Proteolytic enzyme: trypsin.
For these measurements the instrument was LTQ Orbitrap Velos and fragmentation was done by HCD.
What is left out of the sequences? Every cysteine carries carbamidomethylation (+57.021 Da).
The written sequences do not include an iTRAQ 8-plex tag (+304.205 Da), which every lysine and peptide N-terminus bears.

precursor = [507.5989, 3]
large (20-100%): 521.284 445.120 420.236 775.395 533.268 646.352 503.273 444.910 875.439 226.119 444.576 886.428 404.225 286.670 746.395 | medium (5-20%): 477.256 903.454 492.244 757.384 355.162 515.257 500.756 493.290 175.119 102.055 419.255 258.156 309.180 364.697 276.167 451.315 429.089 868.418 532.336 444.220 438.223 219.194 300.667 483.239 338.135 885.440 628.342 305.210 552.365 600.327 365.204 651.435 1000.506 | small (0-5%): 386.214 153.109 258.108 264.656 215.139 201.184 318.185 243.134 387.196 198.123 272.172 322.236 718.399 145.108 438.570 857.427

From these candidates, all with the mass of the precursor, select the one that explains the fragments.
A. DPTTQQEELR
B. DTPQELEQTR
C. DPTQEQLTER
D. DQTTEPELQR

Choose B, DTPQELEQTR. For the b and y ions, the match counts are 3 for A, 13 for B, 7 for C and 3 for D.

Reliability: confident
Fragment matches:
| m/z | ion |
|---|---|
| 175.119 | y1 |
| 276.167 | y2 |
| 404.225 | y3 |
| 533.268 | y4 |
| 646.352 | y5 |
| 775.395 | y6 |
| 903.454 | y7 |
| 1000.506 | y8 |
| 500.756 | y8++ |
| 420.236 | b1 |
| 521.284 | b2 |
| 746.395 | b4 |
| 875.439 | b5 |
| 258.156 | y2-H2O |
| 386.214 | y3-H2O |
| 387.196 | y3-NH3 |
| 515.257 | y4-H2O |
| 628.342 | y5-H2O |
| 757.384 | y6-H2O |
| 885.440 | y7-H2O |
| 886.428 | y7-NH3 |
| 492.244 | y8-NH3++ |
| 503.273 | b2-H2O |
| 600.327 | b3-H2O |
| 857.427 | b5-H2O |
| 493.290 | a2 |
| 718.399 | a4 |
| 198.123 | PQ-CO internal |
| 215.139 | EL-CO internal |
| 226.119 | PQ internal |
| 243.134 | EL internal |
| 258.108 | QE internal |
| 355.162 | PQE internal |
| 102.055 | E immonium |
| 305.210 | cleaved tag |